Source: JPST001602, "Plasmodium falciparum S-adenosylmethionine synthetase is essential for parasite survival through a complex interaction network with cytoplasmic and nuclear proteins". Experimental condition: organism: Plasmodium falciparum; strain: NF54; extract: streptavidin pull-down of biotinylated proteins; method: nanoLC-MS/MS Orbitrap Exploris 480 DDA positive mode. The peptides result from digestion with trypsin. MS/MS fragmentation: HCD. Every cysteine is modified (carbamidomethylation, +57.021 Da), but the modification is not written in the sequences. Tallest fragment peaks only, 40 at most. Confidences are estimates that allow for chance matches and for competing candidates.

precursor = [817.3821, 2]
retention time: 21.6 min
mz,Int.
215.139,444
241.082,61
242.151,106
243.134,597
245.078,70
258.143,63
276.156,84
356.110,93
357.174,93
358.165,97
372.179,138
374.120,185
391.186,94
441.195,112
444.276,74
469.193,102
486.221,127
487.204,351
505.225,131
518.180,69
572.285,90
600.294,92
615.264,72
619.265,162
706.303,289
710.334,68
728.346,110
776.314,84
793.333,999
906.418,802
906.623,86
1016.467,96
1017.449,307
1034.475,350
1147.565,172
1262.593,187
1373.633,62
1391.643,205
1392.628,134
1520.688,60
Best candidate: IEEDLQISSNNDEK
Probability: 99%
Close rivals: -
PTMs: none; Formula: C66H108N18O30; Mass error: +1.1 ppm; Backbone bonds with an ion: 12 of 13; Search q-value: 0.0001; Precursor neutral mass: 1632.750 Da; Order not shown by the fragments: E13-K14
Fragment ions: 793.333 is y(7) | 906.418 is y(8) | 243.134 is b(2) | 215.139 is a(2) | 487.204 is b(4) | 1034.475 is y(9) | 1017.449 is y(9)-NH3 | 706.303 is y(6) | 1391.643 is y(12) | 1262.593 is y(11) | 374.120 is internal EED | 1147.565 is y(10) | 619.265 is y(5) | 372.179 is b(3) | 505.225 is y(4) | 486.221 is internal EDLQ | 728.346 is b(6) | 242.151 is internal LQ | 469.193 is b(4)-H2O | 1016.467 is y(9)-H2O | 391.186 is y(3) | 356.110 is internal EED-H2O | 357.174 is internal DLQ | 600.294 is b(5) | 276.156 is y(2) | 776.314 is y(7)-NH3 | 245.078 is internal ED | 710.334 is b(6)-H2O | 258.143 is y(2)-H2O | 1373.633 is y(12)-H2O | 1520.688 is y(13)